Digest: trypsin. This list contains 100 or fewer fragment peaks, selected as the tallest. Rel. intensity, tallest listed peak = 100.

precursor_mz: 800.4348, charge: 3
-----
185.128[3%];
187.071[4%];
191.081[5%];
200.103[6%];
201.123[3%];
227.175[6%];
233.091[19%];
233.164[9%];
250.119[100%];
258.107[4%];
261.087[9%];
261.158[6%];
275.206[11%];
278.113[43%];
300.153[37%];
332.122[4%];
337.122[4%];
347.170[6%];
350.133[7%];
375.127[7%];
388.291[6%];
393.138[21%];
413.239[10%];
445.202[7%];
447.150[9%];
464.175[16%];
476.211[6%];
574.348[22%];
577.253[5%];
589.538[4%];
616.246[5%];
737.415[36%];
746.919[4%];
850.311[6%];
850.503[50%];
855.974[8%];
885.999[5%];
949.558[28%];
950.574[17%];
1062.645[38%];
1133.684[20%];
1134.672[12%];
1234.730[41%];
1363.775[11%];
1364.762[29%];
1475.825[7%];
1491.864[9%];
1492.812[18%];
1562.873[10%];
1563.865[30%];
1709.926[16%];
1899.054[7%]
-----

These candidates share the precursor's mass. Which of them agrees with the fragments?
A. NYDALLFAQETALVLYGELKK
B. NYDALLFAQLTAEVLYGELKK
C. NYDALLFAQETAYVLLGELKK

NYDALLFAQETALVLYGELKK (A).

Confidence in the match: near certain
Assigned peaks: 275.206 y2, 388.291 y3, 574.348 y5, 737.415 y6, 850.503 y7, 949.558 y8, 1062.645 y9, 1133.684 y10, 1234.730 y11, 1363.775 y12, 1491.864 y13, 1562.873 y14, 1709.926 y15, 278.113 b2, 393.138 b3, 464.175 b4, 577.253 b5, 261.087 b2-NH3, 375.127 b3-H2O, 447.150 b4-NH3, 250.119 a2, 185.128 int(AL), 187.071 int(DA), 200.103 int(AQ), 227.175 int(LL), 233.164 int(LF-CO), 258.107 int(QE), 261.158 int(LF), 300.153 int(DAL), 347.170 int(FAQ), 350.133 int(YDA), 413.239 int(DALL), 476.211 int(FAQE)